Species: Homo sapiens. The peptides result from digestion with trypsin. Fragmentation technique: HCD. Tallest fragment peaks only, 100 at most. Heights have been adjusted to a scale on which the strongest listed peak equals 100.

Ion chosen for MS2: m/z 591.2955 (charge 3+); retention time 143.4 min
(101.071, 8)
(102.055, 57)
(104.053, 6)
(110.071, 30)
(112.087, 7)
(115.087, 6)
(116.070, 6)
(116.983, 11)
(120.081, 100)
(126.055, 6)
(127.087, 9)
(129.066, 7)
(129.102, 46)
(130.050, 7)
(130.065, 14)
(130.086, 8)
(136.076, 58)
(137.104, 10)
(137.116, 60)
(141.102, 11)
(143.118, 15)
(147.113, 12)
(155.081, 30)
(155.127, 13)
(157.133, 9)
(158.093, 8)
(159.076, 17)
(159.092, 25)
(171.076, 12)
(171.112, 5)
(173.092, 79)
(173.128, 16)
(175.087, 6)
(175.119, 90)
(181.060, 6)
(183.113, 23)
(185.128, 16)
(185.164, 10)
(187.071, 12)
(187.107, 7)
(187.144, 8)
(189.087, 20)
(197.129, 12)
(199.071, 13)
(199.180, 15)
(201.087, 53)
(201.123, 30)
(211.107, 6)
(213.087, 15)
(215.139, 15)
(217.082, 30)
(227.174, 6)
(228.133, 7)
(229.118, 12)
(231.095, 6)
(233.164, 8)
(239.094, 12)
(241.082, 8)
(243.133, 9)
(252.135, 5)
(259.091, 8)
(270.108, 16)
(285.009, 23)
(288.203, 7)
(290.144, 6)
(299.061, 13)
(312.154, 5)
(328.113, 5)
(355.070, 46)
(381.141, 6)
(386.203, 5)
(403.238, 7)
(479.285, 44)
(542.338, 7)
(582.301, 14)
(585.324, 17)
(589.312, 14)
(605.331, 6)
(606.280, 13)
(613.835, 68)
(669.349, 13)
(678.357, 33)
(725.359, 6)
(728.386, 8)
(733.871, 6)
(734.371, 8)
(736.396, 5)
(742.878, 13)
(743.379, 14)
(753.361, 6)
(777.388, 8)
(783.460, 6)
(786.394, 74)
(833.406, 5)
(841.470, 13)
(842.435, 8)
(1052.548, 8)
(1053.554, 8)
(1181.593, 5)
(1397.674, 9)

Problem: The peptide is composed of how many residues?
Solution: Number of residues: 15.

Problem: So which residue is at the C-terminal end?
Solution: Arginine, R.

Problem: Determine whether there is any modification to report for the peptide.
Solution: No reportable modification.

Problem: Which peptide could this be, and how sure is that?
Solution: AESEEGPDVLRWLDR
Reliability: secure
Competing matches: none close

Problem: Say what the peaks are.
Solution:
102.06  imm E
112.09  imm R-17
158.09  y1-17
159.09  imm W
173.09  a2
175.12  y1
201.09  b2
270.11  b3-18
290.14  y2
312.15  internal PDV
386.20  y3-17
479.29  y7^2
585.32  y9^2
589.31  y4
613.84  y10^2
669.35  y11-18^2
678.36  y11^2
728.39  y5-17
733.87  y12-18^2
734.37  y12-17^2
742.88  y12^2
743.38  y12^2 iso1
777.39  y13-18^2
786.39  y13^2
841.47  y6-17

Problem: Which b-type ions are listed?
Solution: b2.

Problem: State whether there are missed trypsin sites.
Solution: Total missed: 1 (after R11).

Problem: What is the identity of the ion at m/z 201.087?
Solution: It is b2 at m/z 201.087: the first 2 residues (AE), charge 1+.

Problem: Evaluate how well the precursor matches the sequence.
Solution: The error is +6.2 ppm, given a calculated m/z of 591.2918.